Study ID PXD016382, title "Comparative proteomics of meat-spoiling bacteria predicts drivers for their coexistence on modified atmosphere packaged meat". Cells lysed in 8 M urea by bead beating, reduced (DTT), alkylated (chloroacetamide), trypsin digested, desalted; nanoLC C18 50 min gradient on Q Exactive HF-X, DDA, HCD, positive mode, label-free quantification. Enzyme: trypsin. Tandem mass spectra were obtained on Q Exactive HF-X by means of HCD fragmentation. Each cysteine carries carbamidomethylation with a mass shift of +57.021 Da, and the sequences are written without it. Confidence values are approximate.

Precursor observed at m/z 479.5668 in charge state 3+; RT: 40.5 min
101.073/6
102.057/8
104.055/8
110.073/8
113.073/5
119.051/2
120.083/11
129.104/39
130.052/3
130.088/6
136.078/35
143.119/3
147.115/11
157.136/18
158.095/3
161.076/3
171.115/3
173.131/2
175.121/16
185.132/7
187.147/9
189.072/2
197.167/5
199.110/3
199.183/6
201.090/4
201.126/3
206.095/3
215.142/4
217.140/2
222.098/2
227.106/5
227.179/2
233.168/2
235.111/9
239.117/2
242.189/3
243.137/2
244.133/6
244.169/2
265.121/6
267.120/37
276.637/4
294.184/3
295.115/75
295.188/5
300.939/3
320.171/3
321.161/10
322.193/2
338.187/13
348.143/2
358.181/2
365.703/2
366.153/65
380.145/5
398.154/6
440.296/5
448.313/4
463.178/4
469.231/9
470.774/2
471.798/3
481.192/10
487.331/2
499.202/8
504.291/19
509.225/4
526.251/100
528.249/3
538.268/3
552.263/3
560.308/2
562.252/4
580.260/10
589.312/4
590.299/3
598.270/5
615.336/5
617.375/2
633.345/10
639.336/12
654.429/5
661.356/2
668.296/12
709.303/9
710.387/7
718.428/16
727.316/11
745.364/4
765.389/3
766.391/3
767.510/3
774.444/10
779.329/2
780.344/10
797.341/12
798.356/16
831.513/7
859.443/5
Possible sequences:
#1 EMHTVEAIGMYR - 99%
Modified residues: none
Formula: C61H97N17O19S2
Calculated mass: 1435.6588 Da
Precursor mass error: +13.7 ppm
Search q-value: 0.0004
Measured neutral mass: 1435.679 Da
Order not fixed by the main ion series: E1-H3
Fragment matches:
102.057  a1
104.055  imm M
110.073  imm H
136.078  imm Y
158.095  y1-17
175.121  y1
320.171  y5^2
321.161  y2-17
338.187  y2
380.145  b3-18
398.154  b3
469.231  y3
481.192  b4-18
499.202  b4
509.225  y4-17
526.251  y4
580.260  b5-18
598.270  b5
639.336  y5
709.303  b6-18
727.316  b6
780.344  b7-18
798.356  b7
Probably co-isolated: KITIPM(+15.99)IK [z=2] - y1 147.115, b2 242.189, y4 504.291, y5 617.375, y6 718.428, y7 831.513